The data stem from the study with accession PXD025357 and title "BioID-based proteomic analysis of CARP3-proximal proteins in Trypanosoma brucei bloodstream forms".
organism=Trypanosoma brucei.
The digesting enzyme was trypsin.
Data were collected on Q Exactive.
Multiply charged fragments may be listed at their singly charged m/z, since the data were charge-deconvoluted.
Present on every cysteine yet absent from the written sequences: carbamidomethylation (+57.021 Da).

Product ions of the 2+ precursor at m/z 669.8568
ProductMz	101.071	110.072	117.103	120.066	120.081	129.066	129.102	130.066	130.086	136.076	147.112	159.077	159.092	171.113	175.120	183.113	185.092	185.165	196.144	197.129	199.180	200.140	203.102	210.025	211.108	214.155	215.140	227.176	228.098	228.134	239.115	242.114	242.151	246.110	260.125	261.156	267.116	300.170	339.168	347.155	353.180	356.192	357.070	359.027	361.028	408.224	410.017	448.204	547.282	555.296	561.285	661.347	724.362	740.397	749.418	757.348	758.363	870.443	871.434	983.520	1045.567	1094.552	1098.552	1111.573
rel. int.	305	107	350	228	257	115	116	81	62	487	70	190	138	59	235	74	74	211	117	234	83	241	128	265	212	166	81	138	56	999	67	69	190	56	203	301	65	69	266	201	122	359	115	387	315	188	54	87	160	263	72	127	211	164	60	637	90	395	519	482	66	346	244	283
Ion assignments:
y1 147.112
y3 261.156
y4 408.224
y5 555.296
y7 757.348
y8 870.443
y9 983.520
y10 1111.573
b2 228.134
b3 356.192
y1-H2O 129.102
y1-NH3 130.086
y10-NH3 1094.552
y10-H2O^2 547.282
b2-NH3 211.108
b3-NH3 339.168
a2 200.140
parent-NH3^2 661.347
int(LI-CO) 199.180
int(QL-CO) 214.155
int(LI) 227.176
int(QL) 242.151
Q immonium 101.071
F immonium 120.081
Top hit: VQQLISDFFGGK
Certainty: secure, 99%
Modified residues: none | Precursor error: +0.8 ppm | Order not fixed by the main ion series: V1-Q2, S6-D7